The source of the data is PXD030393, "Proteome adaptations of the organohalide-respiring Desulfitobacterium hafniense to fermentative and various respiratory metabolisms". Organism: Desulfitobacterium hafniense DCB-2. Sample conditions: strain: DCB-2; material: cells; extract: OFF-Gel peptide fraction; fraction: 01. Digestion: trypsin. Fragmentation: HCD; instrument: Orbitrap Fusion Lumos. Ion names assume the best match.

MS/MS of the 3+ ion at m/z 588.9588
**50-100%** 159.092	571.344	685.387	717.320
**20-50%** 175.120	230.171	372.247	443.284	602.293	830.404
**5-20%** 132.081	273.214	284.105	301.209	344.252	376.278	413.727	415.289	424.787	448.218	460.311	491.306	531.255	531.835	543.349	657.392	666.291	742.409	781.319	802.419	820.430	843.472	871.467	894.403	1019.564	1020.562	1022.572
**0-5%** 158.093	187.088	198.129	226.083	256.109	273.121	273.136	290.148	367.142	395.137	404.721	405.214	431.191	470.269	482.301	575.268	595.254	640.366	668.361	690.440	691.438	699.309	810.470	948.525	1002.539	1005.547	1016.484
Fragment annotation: 175.12: y1 +R | 290.15: y2 +D | 448.22: y4 +GT | 595.25: y5 +M[Oxidation] | 666.29: y6 +A | 781.32: y7 +D | 894.40: y8 +L | 301.21: b1 +[TMT6plex]-A | 372.25: b2 +A | 443.28: b3 +A | 571.34: b4 +Q | 685.39: b5 +N | 871.47: b6 +W | 158.09: y1-NH3 | 273.12: y2-NH3 | 431.19: y4-NH3 | 531.26: y5-CH4SO | 602.29: y6-CH4SO | 717.32: y7-CH4SO | 830.40: y8-CH4SO | 1016.48: y9-CH4SO | 668.36: b5-NH3 | 273.21: a1 | 344.25: a2 | 415.29: a3 | 543.35: a4 | 657.39: a5 | 843.47: a6 | 159.09: imm W | 230.17: intact tag
Top candidate: [TMT6plex]-AAAQNWLDAM[Oxidation]GTDR
Probability correct: 99%
Other candidates: n/a
Molecular formula: C71[13C]4H118N21[15N]O25S | Monoisotopic mass: 1763.8464 Da | Precursor mass error: +4.6 ppm | Intensity explained: 73% | Source protein: Molecular chaperone Hsp90 (Dhaf_2350, B8FTE7) | Protein positions: 28-41 | Order taken from the database: G11-T12